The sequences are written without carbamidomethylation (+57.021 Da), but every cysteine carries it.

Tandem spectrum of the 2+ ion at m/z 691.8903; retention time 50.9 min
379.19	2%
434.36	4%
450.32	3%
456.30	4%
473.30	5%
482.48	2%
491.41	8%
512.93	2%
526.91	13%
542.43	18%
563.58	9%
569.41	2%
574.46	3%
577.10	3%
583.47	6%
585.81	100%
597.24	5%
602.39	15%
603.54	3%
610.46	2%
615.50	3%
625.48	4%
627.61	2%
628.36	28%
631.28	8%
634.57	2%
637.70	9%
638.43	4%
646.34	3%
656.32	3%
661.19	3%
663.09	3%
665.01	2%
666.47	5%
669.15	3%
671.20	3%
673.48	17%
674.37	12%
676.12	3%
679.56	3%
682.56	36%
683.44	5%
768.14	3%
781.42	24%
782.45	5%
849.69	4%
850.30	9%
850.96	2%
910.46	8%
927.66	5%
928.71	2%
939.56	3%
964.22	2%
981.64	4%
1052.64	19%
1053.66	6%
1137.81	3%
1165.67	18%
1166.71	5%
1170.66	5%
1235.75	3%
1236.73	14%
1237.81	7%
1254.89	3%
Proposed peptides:
1. LADRPLDEAALAK: fairly high
PTMs: none | Elemental formula: C60H103N17O20 | Precursor mass error: +6.9 ppm | Cleavages seen: 9 of 12 | Observed mass: 1381.766 Da
Peak labels: 473.30 -> y5+ | 602.39 -> y6+ | 927.66 -> y9+ | 542.43 -> y10++ | 666.47 -> b6+ | 781.42 -> b7+ | 910.46 -> b8+ | 981.64 -> b9+ | 491.41 -> b9++ | 1052.64 -> b10+ | 526.91 -> b10++ | 1165.67 -> b11+ | 1236.73 -> b12+ | 638.43 -> a6+ | 682.56 -> parent-H2O++ | 603.54 -> y6+ M+1 | 782.45 -> b7+ M+1 | 928.71 -> y9+ M+1 | 1053.66 -> b10+ M+1 | 1166.71 -> b11+ M+1 | 1237.81 -> b12+ M+1

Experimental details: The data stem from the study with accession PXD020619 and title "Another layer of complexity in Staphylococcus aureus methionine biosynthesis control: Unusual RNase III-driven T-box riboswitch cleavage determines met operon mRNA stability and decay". The sample is from Staphylococcus aureus subsp. aureus str. Newman. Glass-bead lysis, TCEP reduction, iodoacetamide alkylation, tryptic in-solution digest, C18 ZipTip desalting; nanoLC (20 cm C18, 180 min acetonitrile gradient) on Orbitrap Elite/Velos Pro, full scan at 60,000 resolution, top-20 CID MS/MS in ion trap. Conditions of this sample: strain: Newman; material: cells; medium: chemically defined medium without methionine; treatment: methionine addition after methionine deprivation; dose: 10 mM methionine; time: 240 min after methionine addition; method: Orbitrap Elite, label-free. Proteins were subjected to digestion with trypsin. Fragmentation mode: CID. Low-resolution MS/MS; allow 0.5 m/z on fragment masses.